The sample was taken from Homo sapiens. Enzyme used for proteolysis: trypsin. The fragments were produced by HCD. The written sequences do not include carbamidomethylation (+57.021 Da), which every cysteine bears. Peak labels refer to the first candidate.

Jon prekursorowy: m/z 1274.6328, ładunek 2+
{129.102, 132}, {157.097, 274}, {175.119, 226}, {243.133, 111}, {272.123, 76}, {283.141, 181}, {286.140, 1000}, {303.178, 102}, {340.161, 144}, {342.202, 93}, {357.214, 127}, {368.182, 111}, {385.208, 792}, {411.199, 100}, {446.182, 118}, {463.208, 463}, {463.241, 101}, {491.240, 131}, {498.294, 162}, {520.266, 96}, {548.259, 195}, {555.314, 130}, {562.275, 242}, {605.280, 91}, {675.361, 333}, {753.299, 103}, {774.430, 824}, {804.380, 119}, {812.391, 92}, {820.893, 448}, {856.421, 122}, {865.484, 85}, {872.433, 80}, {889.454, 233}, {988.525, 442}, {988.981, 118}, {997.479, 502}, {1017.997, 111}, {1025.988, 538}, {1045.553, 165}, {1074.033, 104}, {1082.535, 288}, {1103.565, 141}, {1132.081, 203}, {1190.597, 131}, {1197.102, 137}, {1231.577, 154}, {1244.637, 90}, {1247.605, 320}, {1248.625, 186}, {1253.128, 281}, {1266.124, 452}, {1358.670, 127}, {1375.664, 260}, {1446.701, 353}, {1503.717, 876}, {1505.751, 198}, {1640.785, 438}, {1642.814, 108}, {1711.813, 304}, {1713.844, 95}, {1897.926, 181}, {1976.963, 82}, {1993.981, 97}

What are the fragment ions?
175.119 = y1, 303.178 = y2, 463.208 = y3, 562.275 = y4, 675.361 = y5, 774.430 = y6, 889.454 = y7, 988.525 = y8, 1103.565 = y9, 1190.597 = y10, 1247.605 = y11, 1375.664 = y12, 1446.701 = y13, 1503.717 = y14, 1640.785 = y15, 820.893 = y15^2+, 1711.813 = y16, 856.421 = y16^2+, 997.479 = y19^2+, 1025.988 = y20^2+, 1082.535 = y21^2+, 1132.081 = y22^2+, 157.097 = b1, 286.140 = b2, 385.208 = b3, 498.294 = b4, 555.314 = b5, 1045.553 = b10, 1358.670 = b14, 446.182 = y3-NH3, 872.433 = y7-NH3, 812.391 = y15-NH3^2+, 1074.033 = y21-NH3^2+, 129.102 = a1, 357.214 = a3, 1266.124 = parent-NH3^2+, 283.141 = internal-PGQ, 340.161 = internal-GPGQ, 342.202 = internal-EVL, 491.240 = internal-PGQAH, 548.259 = internal-PGQAHG

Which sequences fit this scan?
[Carbamyl]-LEVLGPGQAHGAQGSDVDVLVCQR
Conf.: high, 99%
Alternative assignments: -